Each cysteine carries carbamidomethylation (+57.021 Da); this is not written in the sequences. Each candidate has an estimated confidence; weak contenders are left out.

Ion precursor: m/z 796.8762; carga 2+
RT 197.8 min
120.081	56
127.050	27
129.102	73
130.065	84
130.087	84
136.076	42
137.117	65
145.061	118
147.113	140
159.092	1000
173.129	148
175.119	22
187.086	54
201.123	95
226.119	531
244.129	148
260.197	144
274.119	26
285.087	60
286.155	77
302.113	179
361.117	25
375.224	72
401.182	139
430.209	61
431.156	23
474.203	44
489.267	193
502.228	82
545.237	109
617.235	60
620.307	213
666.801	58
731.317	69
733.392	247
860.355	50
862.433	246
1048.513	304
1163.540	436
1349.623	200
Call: [Carbamyl]-TVWDWELMNDIK
Posterior probability: 0.99
Theoretical neutral mass: 1591.7341 Da
Protein: Endoplasmin (HSP90B1, P14625)
Protein positions: 329-340
Organism: Homo sapiens
Order not shown by the fragments: none
Ions assigned: y1-H2O at 129.102, y1-NH3 at 130.087, b1 at 145.061, y1 at 147.113, imm(W) at 159.092, b2-H2O at 226.119, b2 at 244.129, y2 at 260.197, internal-WD-CO at 274.119, internal-VW at 286.155, internal-WD at 302.113, internal-MND at 361.117, y3 at 375.224, internal-VWD at 401.182, b3 at 430.209, internal-DWE at 431.156, internal-LMND at 474.203, y4 at 489.267, b4 at 545.237, internal-WDWE at 617.235, y5 at 620.307, y10-NH3++ at 666.801, b5 at 731.317, y6 at 733.392, b6 at 860.355, y7 at 862.433, y8 at 1048.513, y9 at 1163.540, y10 at 1349.623

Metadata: Source organism: Homo sapiens. The sample: material: cells; strain: 143B.TK- and its rho0 derivative (mixed); method: SILAC labelling, Q Exactive; silac mix: rho0 cells versus parental 143B.TK- cells. Protease: trypsin. Fragmentation: HCD.